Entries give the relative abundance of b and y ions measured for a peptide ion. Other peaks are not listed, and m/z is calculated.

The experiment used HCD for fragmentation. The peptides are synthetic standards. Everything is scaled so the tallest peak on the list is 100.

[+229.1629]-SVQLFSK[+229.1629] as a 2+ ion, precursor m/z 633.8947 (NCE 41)
317.202 77 b1
376.276 35 y1
416.271 48 b2
463.308 54 y2
544.329 100 b3
610.376 61 y3
657.413 57 b4
723.460 37 y4
804.482 29 b5
851.519 23 y5
891.514 8 b6
950.587 13 y6

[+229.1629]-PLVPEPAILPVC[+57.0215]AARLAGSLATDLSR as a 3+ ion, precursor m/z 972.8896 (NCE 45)
175.119 29 y1
262.151 6 y2
327.223 9 b1
375.235 45 y3
440.307 100 b2
490.262 4 y4
539.375 51 b3
591.310 1 y5
630.357 1 y12²⁺
662.347 3 y6
701.394 2 y14²⁺
765.471 23 b5
775.431 2 y7
862.463 2 y8
879.470 5 y17²⁺
919.484 6 y9
933.561 11 b7
936.012 2 y18²⁺
990.521 7 y10
992.554 1 y19²⁺
1046.645 4 b8
1076.599 8 y21²⁺
1103.605 7 y11
1159.729 1 b9
1189.647 8 y23²⁺

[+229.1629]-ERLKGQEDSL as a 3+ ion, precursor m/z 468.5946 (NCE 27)
132.102 29 y1
219.134 20 y2
378.750 14 b4²⁺
407.261 3 b5²⁺
471.290 26 b6²⁺
535.811 24 b7²⁺
593.325 100 b8²⁺
636.841 94 b9²⁺

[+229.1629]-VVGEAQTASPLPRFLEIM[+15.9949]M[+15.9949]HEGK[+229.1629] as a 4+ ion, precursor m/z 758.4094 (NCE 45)
329.239 50 b1
350.203 22 y4²⁺
376.276 24 y1
423.721 1 y5²⁺
428.307 31 b2
433.297 99 y2
485.328 22 b3
562.340 81 y3
614.371 100 b4
685.408 51 b5
699.399 25 y4
768.441 5 b13²⁺
813.467 30 b6
841.975 2 b14²⁺
898.517 7 b15²⁺
914.514 11 b7
963.038 34 b16²⁺
985.552 8 b8
1019.580 10 b17²⁺
1072.584 10 b9
1109.582 3 y17²⁺
1282.720 5 b11